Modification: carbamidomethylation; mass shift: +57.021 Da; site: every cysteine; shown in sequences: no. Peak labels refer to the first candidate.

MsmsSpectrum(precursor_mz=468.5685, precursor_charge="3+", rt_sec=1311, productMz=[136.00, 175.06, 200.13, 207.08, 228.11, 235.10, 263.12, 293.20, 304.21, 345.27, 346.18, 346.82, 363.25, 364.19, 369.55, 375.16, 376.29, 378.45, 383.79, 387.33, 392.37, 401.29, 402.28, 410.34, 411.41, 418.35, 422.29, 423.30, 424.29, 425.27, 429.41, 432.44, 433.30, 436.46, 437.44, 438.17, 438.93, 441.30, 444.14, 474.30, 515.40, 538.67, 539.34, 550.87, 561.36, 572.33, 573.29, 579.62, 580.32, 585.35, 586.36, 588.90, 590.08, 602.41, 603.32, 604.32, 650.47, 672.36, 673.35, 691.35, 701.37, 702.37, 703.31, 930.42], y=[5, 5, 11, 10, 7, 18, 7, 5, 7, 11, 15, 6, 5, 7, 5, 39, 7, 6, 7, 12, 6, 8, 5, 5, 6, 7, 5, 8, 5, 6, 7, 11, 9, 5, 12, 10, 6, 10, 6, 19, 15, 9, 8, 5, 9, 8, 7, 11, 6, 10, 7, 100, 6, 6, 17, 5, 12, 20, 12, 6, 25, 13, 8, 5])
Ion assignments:
mz,ion
175.06,y1 +R
304.21,y2 +E
375.16,y3 +A
474.30,y4 +V
603.32,y5 +E
588.90,y10++
228.11,b2 +NI
401.29,b7++
930.42,b8 +E
515.40,b9++ +V
550.87,b10++ +A
585.35,y5-H2O
200.13,a2
363.25,a3
702.37,y6 or b6
136.00,imm Y
376.29,y3 isotope
604.32,y5 isotope
Assignment: NIYHSSVEVAER
Est. probability: 0.99
Molecular formula: C60H94N18O21 | Theoretical neutral mass: 1402.6841 Da | Precursor mass error: -0.3 ppm | Matched intensity: 41% | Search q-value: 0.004 | Precursor neutral mass: 1402.684 Da | Order not shown by the fragments: N1-I2, Y3-V7

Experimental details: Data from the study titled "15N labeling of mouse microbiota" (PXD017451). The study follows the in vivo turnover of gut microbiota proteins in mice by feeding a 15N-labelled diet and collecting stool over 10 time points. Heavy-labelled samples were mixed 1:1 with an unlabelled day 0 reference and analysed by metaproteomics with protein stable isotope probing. The sample: organism: Mus musculus gut microbiota; material: stool; treatment: 15N-labelled diet; mixture: labelled sample plus unlabelled day 0 reference. Digestion of the proteins employed trypsin. Mass spectrometer: LTQ Orbitrap Elite. Fragmentation method: CID. Fragment tolerance: 0.5 m/z.